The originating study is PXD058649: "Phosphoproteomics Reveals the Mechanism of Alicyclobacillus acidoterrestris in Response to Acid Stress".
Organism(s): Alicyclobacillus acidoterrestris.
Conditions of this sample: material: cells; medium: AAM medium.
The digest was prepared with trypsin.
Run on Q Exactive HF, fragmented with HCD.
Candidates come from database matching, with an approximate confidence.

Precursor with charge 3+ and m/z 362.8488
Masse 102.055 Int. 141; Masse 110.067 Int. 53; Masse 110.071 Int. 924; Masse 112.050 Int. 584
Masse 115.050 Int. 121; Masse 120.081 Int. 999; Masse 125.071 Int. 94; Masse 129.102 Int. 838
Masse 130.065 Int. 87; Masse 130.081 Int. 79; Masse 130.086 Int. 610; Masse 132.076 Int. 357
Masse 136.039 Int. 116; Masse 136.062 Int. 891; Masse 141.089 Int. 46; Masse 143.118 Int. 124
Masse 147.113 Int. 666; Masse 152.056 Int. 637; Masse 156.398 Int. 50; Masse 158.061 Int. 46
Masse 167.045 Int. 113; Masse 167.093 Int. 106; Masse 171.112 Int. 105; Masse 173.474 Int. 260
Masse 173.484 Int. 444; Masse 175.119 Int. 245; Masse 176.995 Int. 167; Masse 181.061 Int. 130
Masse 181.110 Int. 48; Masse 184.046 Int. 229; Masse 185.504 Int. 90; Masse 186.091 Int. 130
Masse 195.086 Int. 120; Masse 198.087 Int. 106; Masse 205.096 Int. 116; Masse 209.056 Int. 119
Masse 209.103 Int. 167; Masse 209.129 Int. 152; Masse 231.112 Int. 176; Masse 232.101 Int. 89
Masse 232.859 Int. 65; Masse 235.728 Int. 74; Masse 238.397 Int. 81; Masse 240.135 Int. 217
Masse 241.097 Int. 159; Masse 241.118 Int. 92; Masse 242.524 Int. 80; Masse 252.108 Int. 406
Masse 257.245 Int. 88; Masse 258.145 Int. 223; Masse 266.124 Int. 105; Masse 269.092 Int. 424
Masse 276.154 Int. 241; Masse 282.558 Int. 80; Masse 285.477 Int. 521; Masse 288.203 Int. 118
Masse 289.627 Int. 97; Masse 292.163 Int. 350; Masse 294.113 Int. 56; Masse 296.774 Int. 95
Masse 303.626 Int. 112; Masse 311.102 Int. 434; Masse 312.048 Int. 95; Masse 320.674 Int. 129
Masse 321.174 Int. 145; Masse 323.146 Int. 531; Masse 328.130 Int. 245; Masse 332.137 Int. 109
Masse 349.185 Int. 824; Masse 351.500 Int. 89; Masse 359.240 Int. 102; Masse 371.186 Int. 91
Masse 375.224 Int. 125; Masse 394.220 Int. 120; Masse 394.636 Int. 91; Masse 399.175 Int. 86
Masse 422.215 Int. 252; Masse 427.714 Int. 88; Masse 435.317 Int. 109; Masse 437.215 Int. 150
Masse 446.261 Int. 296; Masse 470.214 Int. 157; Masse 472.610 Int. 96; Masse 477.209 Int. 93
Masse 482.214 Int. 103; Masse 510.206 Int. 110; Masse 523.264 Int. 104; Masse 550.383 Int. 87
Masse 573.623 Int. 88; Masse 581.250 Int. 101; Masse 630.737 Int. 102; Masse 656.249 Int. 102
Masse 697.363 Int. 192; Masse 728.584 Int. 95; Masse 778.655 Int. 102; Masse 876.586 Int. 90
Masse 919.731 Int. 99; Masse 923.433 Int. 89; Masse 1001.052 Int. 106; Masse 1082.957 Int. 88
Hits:
  NQFGGHAVEK (confident)
Theoretical neutral mass: 1085.5254 Da | Mass error: -0.8 ppm | Intensity explained: 38% | Source protein: Decarboxylating 6-phosphogluconate dehydrogenase (gnd, T0CYB3) | Position in protein: 288-297 | Order not shown by the fragments: N1-F3
Fragment ions: 102.06 [imm. E], 110.07 [imm. H], 120.08 [imm. F], 129.10 [y1-H2O], 130.09 [y1-NH3], 147.11 [y1], 252.11 [GGH internal], 258.15 [y2-H2O], 266.12 [GHA internal], 276.15 [y2], 292.16 [y5++], 320.67 [y6++], 323.15 [GGHA internal], 349.19 [y7++], 375.22 [y3], 399.18 [FGGH internal], 437.22 [HAVE internal], 446.26 [y4], 697.36 [y7]